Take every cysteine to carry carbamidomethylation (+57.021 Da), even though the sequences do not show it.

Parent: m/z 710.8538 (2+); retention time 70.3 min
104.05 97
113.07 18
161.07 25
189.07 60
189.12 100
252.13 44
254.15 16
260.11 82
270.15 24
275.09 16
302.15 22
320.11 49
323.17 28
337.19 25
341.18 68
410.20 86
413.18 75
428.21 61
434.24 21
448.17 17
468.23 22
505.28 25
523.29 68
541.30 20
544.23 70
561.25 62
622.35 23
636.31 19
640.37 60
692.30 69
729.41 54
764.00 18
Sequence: GMMQLMPATASLVA - 90%
Modifications: none
Monoisotopic mass: 1419.6924 Da
Mass error: +0.4 ppm
Explained intensity: 62%
Bonds covered: 6 of 13
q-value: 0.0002
Termini: one end was not made by the enzyme
Residues the ladder does not order: G1-M2, P7-L12, V13-A14
Fragment annotation: {"y2+": 189.12, "y8+": 729.41, "b2+": 189.07, "b3+": 320.11, "b4+": 448.17, "b5+": 561.25, "b6+": 692.30, "b5-NH3+": 544.23, "a2+": 161.07, "int. PAT-H2O": 252.13, "int. MQ": 260.11, "int. PAT": 270.15, "int. PATA": 341.18, "int. PATAS": 428.21, "int. PATASL": 541.30, "immonium M": 104.05}

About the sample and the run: The sample derives from Caulobacter vibrioides. Experimental condition: strain: NA1000 derivative; material: cells; extract: anti-FLAG co-immunoprecipitation after formaldehyde crosslinking. For digestion, trypsin was used. Instrument = Q Exactive Plus; fragmentation = HCD.